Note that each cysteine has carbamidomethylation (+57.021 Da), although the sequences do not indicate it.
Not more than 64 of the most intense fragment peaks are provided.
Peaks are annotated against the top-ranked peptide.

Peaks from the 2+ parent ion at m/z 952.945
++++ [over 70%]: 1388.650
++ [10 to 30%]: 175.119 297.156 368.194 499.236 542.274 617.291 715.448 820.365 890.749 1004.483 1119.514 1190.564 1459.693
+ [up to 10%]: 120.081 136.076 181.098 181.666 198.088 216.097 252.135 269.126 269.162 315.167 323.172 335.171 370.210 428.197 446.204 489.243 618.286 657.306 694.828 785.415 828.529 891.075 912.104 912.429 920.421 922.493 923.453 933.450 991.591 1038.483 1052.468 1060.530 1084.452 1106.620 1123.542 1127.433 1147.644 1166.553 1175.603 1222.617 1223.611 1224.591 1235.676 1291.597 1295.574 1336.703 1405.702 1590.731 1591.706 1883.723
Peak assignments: y1+ = 175.12; y4+ = 542.27; y5+ = 657.31; y6+ = 820.37; y7+ = 933.45; y8+ = 1004.48; y9+ = 1119.51; y10+ = 1190.56; y11+ = 1291.60; y12+ = 1388.65; y12++ = 694.83; y13+ = 1459.69; y14+ = 1590.73; b3+ = 216.10; b4+ = 315.17; b5+ = 446.20; b3-H2O+ = 198.09; b4-H2O+ = 297.16; b5-H2O+ = 428.20; b6-H2O+ = 499.24; imm. F = 120.08; imm. Y = 136.08
Peptide: AGSVMAPTADALYDFYGR (99%)
Mods: none
Formula: C85H125N21O27S
Explained intensity: 51%
Cleavages seen: 13 of 17
From protein: Possible acyl-CoA dehydrogenase FadE16 (fadE16, O53926)
Position in protein: 348-365

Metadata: The biological material was derived from Mycobacterium tuberculosis H37Rv. The protease used was trypsin. The experiment used Orbitrap Eclipse as its mass spectrometer.